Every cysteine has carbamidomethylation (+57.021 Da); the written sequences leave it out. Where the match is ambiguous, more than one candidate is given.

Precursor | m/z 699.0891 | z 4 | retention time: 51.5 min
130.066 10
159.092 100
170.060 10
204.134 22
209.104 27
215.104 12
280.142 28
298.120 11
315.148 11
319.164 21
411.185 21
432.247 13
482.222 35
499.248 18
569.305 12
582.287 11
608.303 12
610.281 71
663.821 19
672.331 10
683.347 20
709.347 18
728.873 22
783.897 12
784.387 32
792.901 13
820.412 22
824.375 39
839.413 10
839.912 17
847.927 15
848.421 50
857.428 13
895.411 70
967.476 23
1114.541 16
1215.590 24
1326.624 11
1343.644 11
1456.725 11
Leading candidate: AHAMAQVDAWQQLQTFFHNHLDGK
Confidence: near certain, 99%
Close rivals: n/a
Modifications: none | Calculated mass: 2792.3242 Da | Mass error: +1.1 ppm | Share of listed intensity explained: 90% | Precursor neutral mass: 2792.327 Da
Marked peaks:
ion	m/z
y2	204.134
y3	319.164
y4	432.247
y5	569.305
y6	683.347
y7	820.412
y8	967.476
y9	1114.541
y10	1215.590
y10^2	608.303
y11	1343.644
y11^2	672.331
y12	1456.725
y12^2	728.873
y13^2	792.901
b2	209.104
b3	280.142
b4	411.185
b5	482.222
b6	610.281
b7	709.347
b8	824.375
b9	895.411
y11-NH3	1326.624
y11-NH3^2	663.821
y13-H2O^2	783.897
y13-NH3^2	784.387
y14-H2O^2	847.927
y14-NH3^2	848.421
a6	582.287
int(VD)	215.104
int(WQ)	315.148
Imm-W	159.092

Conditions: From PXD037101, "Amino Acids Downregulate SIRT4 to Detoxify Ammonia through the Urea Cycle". Origin (species): Mus musculus. Conditions of this sample: material: liver; extract: carbamyl-lysine peptide immunoenrichment. Protease: trypsin. The fragmentation method was HCD, and the measurements were made on Orbitrap Fusion Lumos.